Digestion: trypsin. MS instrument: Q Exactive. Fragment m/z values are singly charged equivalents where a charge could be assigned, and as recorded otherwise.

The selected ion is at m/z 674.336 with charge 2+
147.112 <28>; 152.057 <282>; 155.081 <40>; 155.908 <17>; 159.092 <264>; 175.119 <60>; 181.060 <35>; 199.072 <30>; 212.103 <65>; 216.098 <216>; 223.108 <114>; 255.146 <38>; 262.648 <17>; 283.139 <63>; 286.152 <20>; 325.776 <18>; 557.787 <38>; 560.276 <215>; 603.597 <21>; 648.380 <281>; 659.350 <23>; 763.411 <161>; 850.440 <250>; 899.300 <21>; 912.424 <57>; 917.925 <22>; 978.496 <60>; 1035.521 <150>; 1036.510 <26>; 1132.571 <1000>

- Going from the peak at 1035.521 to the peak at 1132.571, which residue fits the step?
  Subtraction gives 97.050, which matches the residue mass of proline (P) (97.053).

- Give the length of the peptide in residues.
  It has 14 residues.

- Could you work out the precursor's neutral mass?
  It comes to 1346.657 Da, via (m/z − 1.00728) × 2.

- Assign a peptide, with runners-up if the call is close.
  SQPGGASN(+0.98)AAAFIR
P(correct): 99%

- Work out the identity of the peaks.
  {"175.119": "y1", "648.380": "y6", "763.411": "y7", "850.440": "y8", "978.496": "y10", "1035.521": "y11", "1132.571": "y12", "216.098": "b2", "557.787": "y12-H2O++", "199.072": "b2-NH3", "155.081": "PG internal", "212.103": "PGG internal", "283.139": "QPG internal"}

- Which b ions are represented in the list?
  b2.

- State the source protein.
  26S proteasome non-ATPase regulatory subunit 1 (rpn-2, Q18115), residues 10 to 23.

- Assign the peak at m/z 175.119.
  m/z 175.119 is identified as y1, representing the last residue (R), charge 1+.